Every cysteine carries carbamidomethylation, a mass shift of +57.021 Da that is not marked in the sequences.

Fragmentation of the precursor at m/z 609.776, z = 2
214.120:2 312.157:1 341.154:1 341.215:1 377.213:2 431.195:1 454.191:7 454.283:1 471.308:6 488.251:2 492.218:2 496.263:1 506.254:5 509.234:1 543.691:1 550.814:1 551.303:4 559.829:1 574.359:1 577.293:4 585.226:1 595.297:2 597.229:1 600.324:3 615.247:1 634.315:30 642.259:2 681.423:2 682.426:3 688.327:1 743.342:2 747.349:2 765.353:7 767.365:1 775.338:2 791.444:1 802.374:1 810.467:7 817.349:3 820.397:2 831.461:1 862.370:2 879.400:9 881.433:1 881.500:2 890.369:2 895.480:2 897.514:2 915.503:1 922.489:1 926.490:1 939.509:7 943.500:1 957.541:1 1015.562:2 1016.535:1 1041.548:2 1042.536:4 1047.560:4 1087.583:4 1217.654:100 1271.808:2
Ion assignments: 312.157 a3, 377.213 y3, 431.195 y8-H2O++, 454.191 b4, 488.251 y4-H2O, 506.254 y4, 577.293 y5, 585.226 b5, 634.315 y6, 642.259 b6, 747.349 y7-H2O, 765.353 y7, 862.370 y8-NH3, 879.400 y8
Possible sequences: {"(pyro)-QEVNMGAETTR": "firm, 99%"}
Modified residues: cyclisation to pyroglutamate on the N-terminus
Chemical formula: C48H79N15O20S
Calculated monoisotopic mass: 1217.5347 Da
Matched intensity: 28%
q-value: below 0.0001
Observed mass: 1217.537 Da

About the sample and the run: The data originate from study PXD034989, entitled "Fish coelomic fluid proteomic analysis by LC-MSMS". Digestion: trypsin. For these measurements the instrument was timsTOF Pro.